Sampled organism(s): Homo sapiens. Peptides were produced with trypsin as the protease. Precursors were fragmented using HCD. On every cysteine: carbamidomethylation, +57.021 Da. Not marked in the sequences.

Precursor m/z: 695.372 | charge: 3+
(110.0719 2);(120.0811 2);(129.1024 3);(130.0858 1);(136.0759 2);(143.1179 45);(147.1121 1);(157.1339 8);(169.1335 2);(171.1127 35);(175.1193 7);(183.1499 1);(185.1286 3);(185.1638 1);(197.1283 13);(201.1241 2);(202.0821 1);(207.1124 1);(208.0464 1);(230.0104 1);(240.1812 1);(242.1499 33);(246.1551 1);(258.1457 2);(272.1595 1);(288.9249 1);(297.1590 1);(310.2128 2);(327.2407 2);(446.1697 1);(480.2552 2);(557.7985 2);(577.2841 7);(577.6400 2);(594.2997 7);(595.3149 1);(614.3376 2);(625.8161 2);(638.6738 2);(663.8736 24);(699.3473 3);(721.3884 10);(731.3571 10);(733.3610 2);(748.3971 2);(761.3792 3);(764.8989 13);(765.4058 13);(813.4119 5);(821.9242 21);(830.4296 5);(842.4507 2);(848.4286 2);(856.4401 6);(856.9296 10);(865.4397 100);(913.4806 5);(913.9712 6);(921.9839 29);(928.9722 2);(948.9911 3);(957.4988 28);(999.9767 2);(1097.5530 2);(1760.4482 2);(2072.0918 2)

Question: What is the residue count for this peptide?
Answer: 19 residues.

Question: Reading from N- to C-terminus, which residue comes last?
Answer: R (arginine).

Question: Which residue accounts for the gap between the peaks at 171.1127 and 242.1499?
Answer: The difference is 71.0372, which corresponds to alanine (A), residue mass 71.0371.

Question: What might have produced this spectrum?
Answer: GLALSNSDVIRQVHNSFAR
Estimated confidence: firm, 99%
Next best: n/a

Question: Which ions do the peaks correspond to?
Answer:
y15++	865.4397
a2+	143.1179
b2+	171.1127
b3+	242.1499
y16++	921.9839
y17++	957.4988
y11++	663.8736
y14++	821.9242
y13++ M+1	765.4058
y13++	764.8989
y6+	731.3571
y15-NH3++	856.9296
y12++	721.3884
int(LA-CO)	157.1339
y5+	594.2997
y1+	175.1193
y15-H2O++	856.4401
y7+	830.4296
y16-NH3++	913.4806
int(LA)	185.1286
y17-NH3++	948.9911
Imm-F	120.0811
Imm-H	110.0719
y4+	480.2552
int(LS)	201.1241
y9-NH3+	1097.5530
y10++	614.3376
y17+++	638.6738
y9++	557.7985
int(ALS)	272.1595
y2+	246.1551
int(SN)	202.0821